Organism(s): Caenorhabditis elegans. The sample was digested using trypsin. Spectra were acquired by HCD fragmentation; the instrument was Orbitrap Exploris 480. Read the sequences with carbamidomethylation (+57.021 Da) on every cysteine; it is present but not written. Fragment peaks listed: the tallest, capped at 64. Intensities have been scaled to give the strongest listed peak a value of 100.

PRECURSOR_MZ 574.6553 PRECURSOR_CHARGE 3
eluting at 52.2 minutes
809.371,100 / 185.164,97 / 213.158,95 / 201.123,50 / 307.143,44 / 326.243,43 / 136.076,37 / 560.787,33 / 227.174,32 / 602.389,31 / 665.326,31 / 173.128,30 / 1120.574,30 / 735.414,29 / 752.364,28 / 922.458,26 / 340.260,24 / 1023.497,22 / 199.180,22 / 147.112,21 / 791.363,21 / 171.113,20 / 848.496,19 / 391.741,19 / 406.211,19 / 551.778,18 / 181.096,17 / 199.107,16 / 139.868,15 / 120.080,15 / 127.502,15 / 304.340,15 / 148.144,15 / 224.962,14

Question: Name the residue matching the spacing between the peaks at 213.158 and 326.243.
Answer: They sit 113.085 apart, and that matches leucine or isoleucine (L/I) (residue mass 113.084).

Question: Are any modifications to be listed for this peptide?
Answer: No reportable modification.

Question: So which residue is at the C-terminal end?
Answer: K (lysine).

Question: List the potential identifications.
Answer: VLLLYPTIGSGTTVCK
Certainty: 0.99

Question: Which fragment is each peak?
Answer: y1 = 147.11, y2 = 307.14, y3 = 406.21, y6 = 665.33, y7 = 752.36, y8 = 809.37, y9 = 922.46, y10 = 1023.50, y11 = 1120.57, y11^2 = 560.79, b2 = 213.16, b3 = 326.24, b5 = 602.39, y8-H2O = 791.36, y11-H2O^2 = 551.78, a2 = 185.16, int. IG = 171.11, int. TV-CO = 173.13, int. PT-H2O = 181.10, int. PT = 199.11, int. LL-CO = 199.18, int. TV = 201.12, int. LL = 227.17, int. LLL = 340.26, immonium Y = 136.08

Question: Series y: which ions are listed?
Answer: y1, y2, y3, y6, y7, y8, y9, y10 and y11.

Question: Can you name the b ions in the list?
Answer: b2, b3 and b5.

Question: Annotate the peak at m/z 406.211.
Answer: m/z 406.211 is labelled y3, which refers to the last 3 residues (VCK), charge 1+.